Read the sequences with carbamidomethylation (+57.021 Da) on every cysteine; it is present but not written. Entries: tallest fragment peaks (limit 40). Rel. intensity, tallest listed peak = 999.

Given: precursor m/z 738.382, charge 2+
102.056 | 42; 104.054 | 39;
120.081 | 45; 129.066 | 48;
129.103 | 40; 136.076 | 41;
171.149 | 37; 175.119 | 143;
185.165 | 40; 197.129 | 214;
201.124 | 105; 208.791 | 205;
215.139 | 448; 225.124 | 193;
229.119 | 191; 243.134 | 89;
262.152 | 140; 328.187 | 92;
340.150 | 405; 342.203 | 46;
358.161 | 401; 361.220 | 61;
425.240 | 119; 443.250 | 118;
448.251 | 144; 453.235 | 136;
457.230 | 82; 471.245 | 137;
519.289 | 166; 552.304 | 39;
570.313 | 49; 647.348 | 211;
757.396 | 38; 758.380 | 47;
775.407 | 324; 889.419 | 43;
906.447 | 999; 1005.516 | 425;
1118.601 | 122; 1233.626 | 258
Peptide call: EIDLVMQQASVSR
Probability correct: 99%
Modified residues: none
Marked peaks: 102.056 (a1+), 104.054 (imm(M)), 175.119 (y1+), 201.124 (internal ID-CO), 215.139 (a2+), 225.124 (b2-H2O+), 229.119 (internal ID), 243.134 (b2+), 262.152 (y2+), 328.187 (internal DLV), 340.150 (b3-H2O+), 342.203 (internal IDL), 358.161 (b3+), 361.220 (y3+), 443.250 (a4+), 448.251 (y4+), 453.235 (b4-H2O+), 471.245 (b4+), 519.289 (y5+), 552.304 (b5-H2O+), 570.313 (b5+), 647.348 (y6+), 757.396 (y7-H2O+), 758.380 (y7-NH3+), 775.407 (y7+), 889.419 (y8-NH3+), 906.447 (y8+), 1005.516 (y9+), 1118.601 (y10+), 1233.626 (y11+)

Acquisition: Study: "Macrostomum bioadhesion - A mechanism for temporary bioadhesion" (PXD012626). Derived from Macrostomum lignano. Sample conditions: strain: DV1; material: tail tissue; extract: deglycosylated. enzyme=trypsin. Spectra from Q Exactive, fragmentation method HCD.